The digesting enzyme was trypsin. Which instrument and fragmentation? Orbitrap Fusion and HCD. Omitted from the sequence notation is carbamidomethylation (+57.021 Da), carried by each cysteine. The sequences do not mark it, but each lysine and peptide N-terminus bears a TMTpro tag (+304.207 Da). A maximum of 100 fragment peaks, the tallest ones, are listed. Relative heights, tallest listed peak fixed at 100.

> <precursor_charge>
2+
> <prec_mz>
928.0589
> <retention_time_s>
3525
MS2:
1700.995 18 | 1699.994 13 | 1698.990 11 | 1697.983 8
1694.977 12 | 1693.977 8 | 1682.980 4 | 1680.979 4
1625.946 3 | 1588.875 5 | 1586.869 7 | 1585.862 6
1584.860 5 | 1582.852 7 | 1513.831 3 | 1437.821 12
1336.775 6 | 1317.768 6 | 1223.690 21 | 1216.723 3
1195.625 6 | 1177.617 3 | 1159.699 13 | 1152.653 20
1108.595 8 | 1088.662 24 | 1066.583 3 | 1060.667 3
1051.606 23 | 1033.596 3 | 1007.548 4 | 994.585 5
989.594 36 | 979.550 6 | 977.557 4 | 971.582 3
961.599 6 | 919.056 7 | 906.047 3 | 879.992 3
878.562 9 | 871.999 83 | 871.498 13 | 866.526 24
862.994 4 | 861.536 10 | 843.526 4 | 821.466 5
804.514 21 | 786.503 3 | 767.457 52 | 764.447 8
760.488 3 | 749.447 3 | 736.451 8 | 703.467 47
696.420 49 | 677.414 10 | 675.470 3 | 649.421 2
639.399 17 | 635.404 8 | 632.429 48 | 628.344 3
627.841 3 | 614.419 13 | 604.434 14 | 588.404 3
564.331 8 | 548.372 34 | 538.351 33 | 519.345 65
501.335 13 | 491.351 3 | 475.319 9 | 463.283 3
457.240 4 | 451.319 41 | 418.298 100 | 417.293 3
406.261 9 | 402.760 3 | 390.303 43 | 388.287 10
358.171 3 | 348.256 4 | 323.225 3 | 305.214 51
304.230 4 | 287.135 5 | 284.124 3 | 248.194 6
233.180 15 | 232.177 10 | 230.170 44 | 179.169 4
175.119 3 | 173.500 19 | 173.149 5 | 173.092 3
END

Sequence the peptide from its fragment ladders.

Precursor neutral mass is 1854.103 Da (m/z 928.0589, charge state 2+).

The y ladder begins at 19.018 (water plus a proton) and is read from the C-terminus:
y1 451.319: +432.301 = K(+304.21)
y2 538.351: +87.032 = S
y3 639.399: +101.048 = T
y4 696.420: +57.021 = G
y5 767.457: +71.037 = A
y6 866.526: +99.069 = V
y7 994.585: +128.059 = Q
y8 1051.606: +57.021 = G
y9 1152.653: +101.047 = T
y10 1223.690: +71.037 = A
y11 1336.775: +113.085 = L/I
y12 1437.821: +101.046 = T
What is left from the last y ion to MH+: 417.29 = L/I with the terminal +304.21

b ions read from the N-terminal end; the starting point is a proton (1.007):
b1 418.298: +417.291 = L/I with the terminal +304.21
b2 519.345: +101.047 = T
b3 632.429: +113.084 = L/I
b4 703.467: +71.038 = A
b5 804.514: +101.047 = T
b6 861.536: +57.022 = G
b7 989.594: +128.058 = Q
b8 1088.662: +99.068 = V
b9 1159.699: +71.037 = A
b10 1216.723: +57.024 = G
b11 1317.768: +101.045 = T
MH+ minus water minus the last b ion: 519.33 = possibly K(+304.21) + S (order not shown)

So the match is ITIATGQVAGTSK, and its mass works out to 1854.107 Da. The masses do not tell L from I, so that choice is not read from the ladders.

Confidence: 99%
Ions assigned:
451.319  y1
538.351  y2
639.399  y3
696.420  y4
767.457  y5
866.526  y6
994.585  y7
1051.606  y8
1152.653  y9
1223.690  y10
1336.775  y11
1437.821  y12
418.298  b1
519.345  b2
632.429  b3
703.467  b4
804.514  b5
861.536  b6
989.594  b7
1088.662  b8
1159.699  b9
1216.723  b10
1317.768  b11
749.447  y5-H2O
977.557  y7-NH3
1033.596  y8-H2O
501.335  b2-H2O
614.419  b3-H2O
786.503  b5-H2O
843.526  b6-H2O
971.582  b7-H2O
390.303  a1
491.351  a2
604.434  a3
675.470  a4
961.599  a7
1060.667  a8
919.056  parent-H2O²⁺
173.092  internal AT
287.135  internal TGQ
358.171  internal ATGQ
305.214  whole tag